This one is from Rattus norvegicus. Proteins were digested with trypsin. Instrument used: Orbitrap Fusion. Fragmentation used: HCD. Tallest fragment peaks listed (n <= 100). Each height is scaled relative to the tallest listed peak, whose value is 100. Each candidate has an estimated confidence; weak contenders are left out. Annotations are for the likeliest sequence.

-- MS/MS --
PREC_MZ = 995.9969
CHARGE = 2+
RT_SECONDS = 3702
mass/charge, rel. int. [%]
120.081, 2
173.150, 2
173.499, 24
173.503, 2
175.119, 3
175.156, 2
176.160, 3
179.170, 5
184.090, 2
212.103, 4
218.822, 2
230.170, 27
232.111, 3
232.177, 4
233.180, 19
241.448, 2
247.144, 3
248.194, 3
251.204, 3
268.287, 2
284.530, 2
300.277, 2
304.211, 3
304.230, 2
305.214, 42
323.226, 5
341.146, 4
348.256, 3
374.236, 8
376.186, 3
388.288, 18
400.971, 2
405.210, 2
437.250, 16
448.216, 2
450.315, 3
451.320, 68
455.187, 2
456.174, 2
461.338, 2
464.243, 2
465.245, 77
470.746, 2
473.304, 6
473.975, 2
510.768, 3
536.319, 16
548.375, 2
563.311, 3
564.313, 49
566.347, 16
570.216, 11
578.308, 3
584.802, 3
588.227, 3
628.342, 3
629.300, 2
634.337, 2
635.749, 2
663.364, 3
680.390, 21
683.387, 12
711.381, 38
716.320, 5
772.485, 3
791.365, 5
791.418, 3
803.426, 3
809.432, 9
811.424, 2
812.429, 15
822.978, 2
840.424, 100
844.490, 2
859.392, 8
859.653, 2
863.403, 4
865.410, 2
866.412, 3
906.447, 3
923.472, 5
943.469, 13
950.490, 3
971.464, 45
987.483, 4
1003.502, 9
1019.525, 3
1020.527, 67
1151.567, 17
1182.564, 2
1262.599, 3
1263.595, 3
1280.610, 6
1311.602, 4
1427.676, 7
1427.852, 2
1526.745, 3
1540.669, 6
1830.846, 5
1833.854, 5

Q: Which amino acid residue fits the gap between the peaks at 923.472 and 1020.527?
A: Between the peaks lies a gap of 97.055, matching proline (P), for which the residue mass is 97.053.

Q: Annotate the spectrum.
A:
m/z 840.424: b4
m/z 465.245: b1
m/z 451.320: y1
m/z 1020.527: y6
m/z 564.313: b2
m/z 971.464: b5
m/z 305.214: cleaved tag
m/z 711.381: b3
m/z 680.390: y3
m/z 1151.567: y7
m/z 437.250: a1
m/z 566.347: y2
m/z 536.319: a2
m/z 812.429: a4
m/z 943.469: a5
m/z 683.387: a3
m/z 570.216: int. PNEND
m/z 809.432: y4
m/z 1003.502: y6-NH3
m/z 1427.676: y9
m/z 1540.669: b10
m/z 1280.610: y8
m/z 923.472: y5
m/z 341.146: int. PNE
m/z 212.103: int. PN
m/z 1311.602: b8
m/z 987.483: precursor-NH3 2+
m/z 376.186: int. VFE
m/z 510.768: y6 2+
m/z 1526.745: y10
m/z 791.418: y4-H2O
m/z 1263.595: y8-NH3
m/z 663.364: y3-NH3
m/z 1262.599: y8-H2O
m/z 247.144: int. VF
m/z 906.447: y5-NH3
m/z 1182.564: b7
m/z 120.081: imm(F)
m/z 455.187: int. PNEN

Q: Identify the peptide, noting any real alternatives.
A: (tmtpro)-C(cam)VFEMPNENDK(tmtpro) (confidence 0.99)

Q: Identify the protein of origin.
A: Vesicle-associated membrane protein-associated protein A (Vapa, Q9Z270), residues 128 to 138.

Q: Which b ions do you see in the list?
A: b1, b2, b3, b4, b5, b7, b8 and b10.

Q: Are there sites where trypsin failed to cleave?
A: Zero missed sites.